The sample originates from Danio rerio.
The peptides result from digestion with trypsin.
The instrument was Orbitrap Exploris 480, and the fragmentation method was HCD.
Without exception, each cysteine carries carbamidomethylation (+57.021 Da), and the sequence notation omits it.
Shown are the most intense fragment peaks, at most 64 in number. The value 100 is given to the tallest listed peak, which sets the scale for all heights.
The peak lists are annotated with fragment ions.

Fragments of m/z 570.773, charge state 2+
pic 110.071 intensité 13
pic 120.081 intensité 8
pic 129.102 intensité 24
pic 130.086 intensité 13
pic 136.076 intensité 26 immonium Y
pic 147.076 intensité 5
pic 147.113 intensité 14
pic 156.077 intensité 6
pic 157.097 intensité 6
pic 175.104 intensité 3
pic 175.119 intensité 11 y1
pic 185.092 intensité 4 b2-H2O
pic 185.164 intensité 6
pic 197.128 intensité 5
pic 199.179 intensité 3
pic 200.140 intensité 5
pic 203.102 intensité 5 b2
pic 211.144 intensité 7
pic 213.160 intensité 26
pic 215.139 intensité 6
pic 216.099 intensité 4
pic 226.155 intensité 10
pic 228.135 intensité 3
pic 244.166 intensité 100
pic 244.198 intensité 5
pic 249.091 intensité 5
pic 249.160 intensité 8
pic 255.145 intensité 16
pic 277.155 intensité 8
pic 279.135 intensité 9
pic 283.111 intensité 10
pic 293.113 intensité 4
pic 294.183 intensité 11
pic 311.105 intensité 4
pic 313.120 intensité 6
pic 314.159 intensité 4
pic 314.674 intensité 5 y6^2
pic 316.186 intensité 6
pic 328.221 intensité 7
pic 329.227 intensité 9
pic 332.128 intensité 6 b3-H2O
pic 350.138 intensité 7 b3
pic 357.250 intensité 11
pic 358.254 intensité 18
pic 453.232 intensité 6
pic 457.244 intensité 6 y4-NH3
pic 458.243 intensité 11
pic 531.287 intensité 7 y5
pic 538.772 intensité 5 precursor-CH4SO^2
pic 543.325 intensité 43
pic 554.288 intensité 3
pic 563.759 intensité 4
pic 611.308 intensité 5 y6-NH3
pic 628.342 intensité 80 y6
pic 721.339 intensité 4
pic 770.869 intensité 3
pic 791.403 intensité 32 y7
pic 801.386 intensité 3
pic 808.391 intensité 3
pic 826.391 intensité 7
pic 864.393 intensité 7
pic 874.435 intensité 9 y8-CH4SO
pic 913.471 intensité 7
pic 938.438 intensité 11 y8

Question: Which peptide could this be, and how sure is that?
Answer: TTM(+15.99)YPGIADR
ID confidence: 99%
Close rivals: none found

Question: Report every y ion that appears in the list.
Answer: y1, y5, y6, y7 and y8.

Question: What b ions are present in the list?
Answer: b2 and b3.